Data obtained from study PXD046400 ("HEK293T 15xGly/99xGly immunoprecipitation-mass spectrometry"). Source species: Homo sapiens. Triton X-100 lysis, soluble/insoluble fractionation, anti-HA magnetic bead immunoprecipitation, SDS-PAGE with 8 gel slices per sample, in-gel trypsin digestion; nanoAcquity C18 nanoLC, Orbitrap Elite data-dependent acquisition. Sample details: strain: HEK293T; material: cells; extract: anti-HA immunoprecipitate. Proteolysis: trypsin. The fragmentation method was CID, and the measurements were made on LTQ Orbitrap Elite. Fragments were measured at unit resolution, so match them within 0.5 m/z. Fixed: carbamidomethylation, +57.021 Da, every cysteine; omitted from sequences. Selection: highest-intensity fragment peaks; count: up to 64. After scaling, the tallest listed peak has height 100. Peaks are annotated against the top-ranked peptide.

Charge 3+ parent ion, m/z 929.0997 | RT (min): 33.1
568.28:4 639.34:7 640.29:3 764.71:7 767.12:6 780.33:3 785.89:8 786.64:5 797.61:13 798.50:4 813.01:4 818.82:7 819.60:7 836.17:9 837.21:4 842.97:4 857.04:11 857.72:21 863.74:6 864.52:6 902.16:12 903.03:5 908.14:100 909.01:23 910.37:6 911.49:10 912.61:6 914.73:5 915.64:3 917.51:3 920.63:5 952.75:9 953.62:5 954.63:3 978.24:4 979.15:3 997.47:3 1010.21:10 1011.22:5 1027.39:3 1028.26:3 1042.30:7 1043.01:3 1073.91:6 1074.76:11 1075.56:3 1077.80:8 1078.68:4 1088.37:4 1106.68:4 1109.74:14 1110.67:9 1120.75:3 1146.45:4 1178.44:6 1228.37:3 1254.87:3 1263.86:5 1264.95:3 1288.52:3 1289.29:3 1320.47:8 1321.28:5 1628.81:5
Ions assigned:
y9: 1106.68
y17++: 952.75
y18++: 1010.21
y20++: 1109.74
y23+++: 857.04
b5: 568.28
b6: 639.34
y15-H2O++: 836.17
b6 13C: 640.29
Rank 1: TDDVHAKDNTRPGANSPEM[+15.9949]WSEAIK, probability 0.90
Molecular formula: C116H181N35O43S; Calculated monoisotopic mass: 2784.2773 Da; Precursor mass error: -0.0 ppm; Intensity explained: 14%; Bond coverage: 6 of 24; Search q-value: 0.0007; From protein: ATP-dependent RNA helicase DDX1 (DDX1, Q92499); Taxon: Homo sapiens; Neutral mass: 2784.277 Da